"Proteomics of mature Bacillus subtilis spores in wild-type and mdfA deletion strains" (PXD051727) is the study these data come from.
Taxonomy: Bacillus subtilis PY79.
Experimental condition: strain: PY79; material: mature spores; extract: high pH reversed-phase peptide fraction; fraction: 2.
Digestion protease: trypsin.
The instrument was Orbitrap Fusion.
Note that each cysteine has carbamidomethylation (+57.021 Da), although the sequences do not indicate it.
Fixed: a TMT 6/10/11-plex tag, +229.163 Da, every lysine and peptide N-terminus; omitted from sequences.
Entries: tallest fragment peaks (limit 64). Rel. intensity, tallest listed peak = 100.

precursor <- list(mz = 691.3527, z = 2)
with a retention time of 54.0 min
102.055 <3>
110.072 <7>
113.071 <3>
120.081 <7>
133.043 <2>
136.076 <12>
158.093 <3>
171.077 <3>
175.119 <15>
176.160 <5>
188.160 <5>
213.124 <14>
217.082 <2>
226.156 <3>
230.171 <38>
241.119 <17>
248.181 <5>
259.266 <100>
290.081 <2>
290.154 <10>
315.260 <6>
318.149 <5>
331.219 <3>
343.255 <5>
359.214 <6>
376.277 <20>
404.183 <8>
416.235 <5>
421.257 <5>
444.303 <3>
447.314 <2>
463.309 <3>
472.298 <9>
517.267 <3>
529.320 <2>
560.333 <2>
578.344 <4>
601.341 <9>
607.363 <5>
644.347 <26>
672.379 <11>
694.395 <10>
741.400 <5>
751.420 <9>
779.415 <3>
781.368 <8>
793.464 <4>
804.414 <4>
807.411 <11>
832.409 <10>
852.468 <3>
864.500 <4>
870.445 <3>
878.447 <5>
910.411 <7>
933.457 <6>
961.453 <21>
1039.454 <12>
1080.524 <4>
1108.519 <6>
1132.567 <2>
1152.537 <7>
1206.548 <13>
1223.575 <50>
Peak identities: [(102.06, "immonium E"), (120.08, "immonium F"), (133.04, "immonium C(cam)"), (158.09, "y1-NH3"), (175.12, "y1"), (230.17, "cleaved tag"), (315.26, "a1"), (343.26, "b1"), (421.26, "y3"), (444.30, "a2"), (472.30, "b2"), (601.34, "b3"), (672.38, "b4"), (781.37, "y6"), (804.41, "a5"), (832.41, "b5"), (910.41, "y7"), (933.46, "a6"), (961.45, "b6"), (1039.45, "y8"), (1080.52, "a7"), (1108.52, "b7")]
Proposed sequence: IEEACEFVR (prob. 99%)
Calculated mass: 1380.6910 Da | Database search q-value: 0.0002 | Protein match: 5'-nucleotidase YutF (yutF, O32125) | Position in protein: 22-30 | Protein's organism: Bacillus subtilis | Precursor neutral mass: 1380.691 Da